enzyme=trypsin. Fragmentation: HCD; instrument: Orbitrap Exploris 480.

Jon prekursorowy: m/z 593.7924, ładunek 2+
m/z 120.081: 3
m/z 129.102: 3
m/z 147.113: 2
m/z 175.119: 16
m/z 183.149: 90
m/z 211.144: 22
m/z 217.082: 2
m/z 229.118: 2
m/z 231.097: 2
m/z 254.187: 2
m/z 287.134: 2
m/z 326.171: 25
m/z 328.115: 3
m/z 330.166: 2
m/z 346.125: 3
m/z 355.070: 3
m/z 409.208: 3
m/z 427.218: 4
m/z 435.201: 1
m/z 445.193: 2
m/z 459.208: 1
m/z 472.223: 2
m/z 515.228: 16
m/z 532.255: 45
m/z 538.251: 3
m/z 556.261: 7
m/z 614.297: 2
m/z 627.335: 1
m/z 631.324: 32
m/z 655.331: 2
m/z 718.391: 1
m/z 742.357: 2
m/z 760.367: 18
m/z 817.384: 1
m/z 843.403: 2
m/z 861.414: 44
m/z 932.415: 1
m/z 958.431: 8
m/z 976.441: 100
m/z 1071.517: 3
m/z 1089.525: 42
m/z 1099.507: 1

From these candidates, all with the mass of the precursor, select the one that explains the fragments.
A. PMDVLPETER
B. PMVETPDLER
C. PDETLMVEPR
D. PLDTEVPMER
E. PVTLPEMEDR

Answer: D

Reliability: 99%
Peak labels: 175.119 y1 | 183.149 a2 | 211.144 b2 | 217.082 DT internal | 229.118 LD internal | 231.097 TE internal | 287.134 y2-NH3 | 326.171 b3 | 328.115 DTE-H2O internal | 330.166 LDT internal | 346.125 DTE internal | 409.208 b4-H2O | 427.218 b4 | 435.201 y3 | 445.193 DTEV internal | 459.208 LDTE internal | 515.228 y4-NH3 | 532.255 y4 | 538.251 b5-H2O | 556.261 b5 | 614.297 y5-NH3 | 627.335 a6 | 631.324 y5 | 655.331 b6 | 742.357 y6-H2O | 760.367 y6 | 843.403 y7-H2O | 861.414 y7 | 958.431 y8-H2O | 976.441 y8 | 1071.517 y9-H2O | 1089.525 y9